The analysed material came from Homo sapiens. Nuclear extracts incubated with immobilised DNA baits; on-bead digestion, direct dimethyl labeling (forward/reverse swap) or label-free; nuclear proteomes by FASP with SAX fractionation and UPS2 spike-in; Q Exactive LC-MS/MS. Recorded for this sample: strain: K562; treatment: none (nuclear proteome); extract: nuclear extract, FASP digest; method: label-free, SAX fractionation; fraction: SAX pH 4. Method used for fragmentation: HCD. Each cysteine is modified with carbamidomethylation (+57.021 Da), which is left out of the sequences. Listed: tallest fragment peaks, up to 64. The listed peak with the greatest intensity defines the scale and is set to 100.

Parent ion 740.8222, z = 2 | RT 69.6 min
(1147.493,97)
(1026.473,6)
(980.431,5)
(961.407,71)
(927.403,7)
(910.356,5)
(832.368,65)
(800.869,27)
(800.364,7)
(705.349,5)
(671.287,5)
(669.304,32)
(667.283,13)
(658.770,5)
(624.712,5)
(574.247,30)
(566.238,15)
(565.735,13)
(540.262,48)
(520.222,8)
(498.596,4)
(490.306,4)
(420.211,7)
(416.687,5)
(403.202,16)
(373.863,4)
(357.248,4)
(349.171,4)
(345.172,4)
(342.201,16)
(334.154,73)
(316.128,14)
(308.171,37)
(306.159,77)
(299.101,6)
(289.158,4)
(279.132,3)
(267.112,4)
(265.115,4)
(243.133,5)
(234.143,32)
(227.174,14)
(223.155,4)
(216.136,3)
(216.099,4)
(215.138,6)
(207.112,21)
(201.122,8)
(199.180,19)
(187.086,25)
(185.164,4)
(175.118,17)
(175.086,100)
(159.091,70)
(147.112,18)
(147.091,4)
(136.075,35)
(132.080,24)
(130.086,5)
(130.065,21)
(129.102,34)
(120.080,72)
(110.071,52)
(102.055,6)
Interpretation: FWWEYEHNNR, 0.99
Modified residues: none | Molecular formula: C70H85N19O18 | Precursor mass error: -1.5 ppm | Share of listed intensity explained: 61% | Protein: General transcription factor 3C polypeptide 4 (GTF3C4, Q9UKN8) | Location: 317-326 | Neutral mass: 1479.630 Da | Stretches of unproven order: none
Fragment assignments: 1147.493 is y8, 306.159 is a2, 334.154 is b2, 120.080 is Imm-F, 961.407 is y7, 159.091 is Imm-W, 832.368 is y6, 110.071 is Imm-H, 540.262 is y4, 136.075 is Imm-Y, 669.304 is y5, 574.247 is y8++, 175.118 is y1, 403.202 is y3, 566.238 is y8-NH3++ isotope, 316.128 is int. WE, 667.283 is y9++, 565.735 is y8-NH3++, 102.055 is Imm-E, 658.770 is y9-NH3++, 416.687 is y6++, 289.158 is y2